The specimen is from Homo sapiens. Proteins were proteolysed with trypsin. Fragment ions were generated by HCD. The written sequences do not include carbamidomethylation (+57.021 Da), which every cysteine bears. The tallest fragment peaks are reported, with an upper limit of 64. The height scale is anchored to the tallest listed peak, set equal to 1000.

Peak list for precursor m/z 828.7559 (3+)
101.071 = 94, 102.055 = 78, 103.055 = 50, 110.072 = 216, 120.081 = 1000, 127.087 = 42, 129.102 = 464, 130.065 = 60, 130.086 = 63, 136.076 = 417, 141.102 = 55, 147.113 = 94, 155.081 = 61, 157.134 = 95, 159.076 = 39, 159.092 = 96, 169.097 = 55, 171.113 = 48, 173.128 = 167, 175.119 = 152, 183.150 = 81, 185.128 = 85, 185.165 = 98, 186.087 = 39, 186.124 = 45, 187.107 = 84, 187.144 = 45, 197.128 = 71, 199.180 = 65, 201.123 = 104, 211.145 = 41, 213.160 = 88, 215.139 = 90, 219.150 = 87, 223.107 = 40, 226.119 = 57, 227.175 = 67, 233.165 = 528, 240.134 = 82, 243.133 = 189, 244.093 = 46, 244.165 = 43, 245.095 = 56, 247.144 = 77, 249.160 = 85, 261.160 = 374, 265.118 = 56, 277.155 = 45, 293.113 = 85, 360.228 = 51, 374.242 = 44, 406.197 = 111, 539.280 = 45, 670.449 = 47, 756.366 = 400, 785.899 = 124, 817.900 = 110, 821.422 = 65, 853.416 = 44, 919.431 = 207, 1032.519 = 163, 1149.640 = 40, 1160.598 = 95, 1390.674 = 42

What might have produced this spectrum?
  FLLEYIAPM[Oxidation]TEKLYPGYYTR (confidence 99%)

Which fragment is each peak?
- 102.055: imm E
- 120.081: imm F
- 127.087: internal PG-CO
- 136.076: imm Y
- 141.102: internal AP-CO
- 155.081: internal PG
- 157.134: internal IA-CO
- 169.097: internal AP
- 175.119: y1
- 185.128: internal IA
- 199.180: internal LL-CO
- 215.139: internal LE-CO
- 227.175: internal LL
- 233.165: a2
- 243.133: internal LE
- 245.095: internal PM[Oxidation]
- 249.160: internal YI-CO
- 261.160: b2
- 265.118: internal YT
- 277.155: internal YI
- 293.113: internal EY
- 374.242: b3
- 406.197: internal LEY
- 756.366: y6
- 785.899: y13-CH4SO^2
- 817.900: y13^2
- 821.422: y14-CH4SO^2
- 853.416: y14^2
- 919.431: y7
- 1032.519: y8
- 1160.598: y9

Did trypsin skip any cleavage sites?
n = 1; after K12.